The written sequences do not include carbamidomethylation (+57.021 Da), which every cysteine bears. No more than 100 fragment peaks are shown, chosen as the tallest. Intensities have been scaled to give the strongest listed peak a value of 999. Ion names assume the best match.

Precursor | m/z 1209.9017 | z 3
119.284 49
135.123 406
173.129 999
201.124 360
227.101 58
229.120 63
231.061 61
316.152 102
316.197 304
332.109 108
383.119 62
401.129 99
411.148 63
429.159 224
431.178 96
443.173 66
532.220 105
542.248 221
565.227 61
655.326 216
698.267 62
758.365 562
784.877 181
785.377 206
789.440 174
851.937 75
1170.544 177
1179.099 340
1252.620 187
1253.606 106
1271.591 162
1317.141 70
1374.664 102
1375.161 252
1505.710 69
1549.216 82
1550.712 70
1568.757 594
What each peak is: y2 at 316.197, y6 at 758.365, y10 at 1170.544, y11 at 1271.591, y14 at 1568.757, y14++ at 784.877, y15++ at 851.937, y21++ at 1179.099, y22++ at 1252.620, y23++ at 1317.141, y24++ at 1374.664, b2 at 201.124, b3 at 316.152, b4 at 431.178, b5 at 532.220, y1-H2O at 135.123, a2 at 173.129, int PE at 227.101, int ID at 229.120, int DD at 231.061, int DDT at 332.109, int PESD at 429.159, int PESDI at 542.248, int PESDIL at 655.326, y14++ isotope at 785.377, y24++ isotope at 1375.161
Likeliest peptide: SIDDTSNFDEFPESDILK(+6)PTVTTSSHPETDYK(+6) (90%)
Bonds covered: 14 of 31; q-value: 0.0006; From protein: Serine/threonine-protein kinase 38 (Stk38, Q91VJ4); Residues: 403-434; Taxon: Mus musculus; Stretches of unproven order: S1-I2, S6-F8, P12-L17, P19-V21, T23-H26, P27-D30, Y31-K32

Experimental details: Sampled organism(s): Mus musculus. Sample conditions: material: embryonic stem cells; silac mix: Tet1 FLAG IP (light) vs empty vector IP (heavy). Peptides were generated by digestion with trypsin. Mass spectrometer LTQ Orbitrap Velos, fragmentation HCD.